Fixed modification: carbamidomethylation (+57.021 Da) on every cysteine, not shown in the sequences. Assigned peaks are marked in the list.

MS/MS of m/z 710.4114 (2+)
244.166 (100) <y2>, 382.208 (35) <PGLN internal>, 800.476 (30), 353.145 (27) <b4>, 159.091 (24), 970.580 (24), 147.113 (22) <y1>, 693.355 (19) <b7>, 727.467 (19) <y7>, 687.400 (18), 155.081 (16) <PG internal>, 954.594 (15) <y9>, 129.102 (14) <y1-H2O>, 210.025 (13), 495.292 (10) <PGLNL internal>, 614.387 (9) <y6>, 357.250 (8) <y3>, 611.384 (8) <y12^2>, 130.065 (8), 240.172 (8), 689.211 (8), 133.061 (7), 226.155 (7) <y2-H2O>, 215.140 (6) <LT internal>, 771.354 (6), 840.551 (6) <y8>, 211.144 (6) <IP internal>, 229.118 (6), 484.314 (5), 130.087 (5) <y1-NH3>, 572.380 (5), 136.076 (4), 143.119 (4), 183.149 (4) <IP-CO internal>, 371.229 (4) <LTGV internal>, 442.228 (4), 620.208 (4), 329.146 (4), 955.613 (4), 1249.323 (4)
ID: (-17.03)-QSPGLNLLTGVIPK (99%)
Chemical formula: C65H110N16O19
Monoisotopic mass: 1418.8133 Da
Mass error: -3.6 ppm
Explained intensity: 64%
Cleavages seen: 9 of 13
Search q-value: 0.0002
Protein match: V-type proton ATPase subunit a (Tb05.30H13.310, Q57VD3)
Position in protein: 143-156
Protein's organism: Trypanosoma brucei
Measured neutral mass: 1418.808 Da
Order not shown by the fragments: Q1-S2, P3-G4, T9-V11

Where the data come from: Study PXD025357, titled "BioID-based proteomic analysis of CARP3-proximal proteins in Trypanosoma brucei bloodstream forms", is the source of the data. Biological source: Trypanosoma brucei. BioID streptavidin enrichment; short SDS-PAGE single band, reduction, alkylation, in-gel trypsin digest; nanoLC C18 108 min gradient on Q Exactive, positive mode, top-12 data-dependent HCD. Recorded for this sample: material: cells; time: bloodstream form. The protease used was trypsin. Spectra were acquired on Q Exactive. Fragment m/z values are singly charged equivalents where a charge could be assigned, and as recorded otherwise.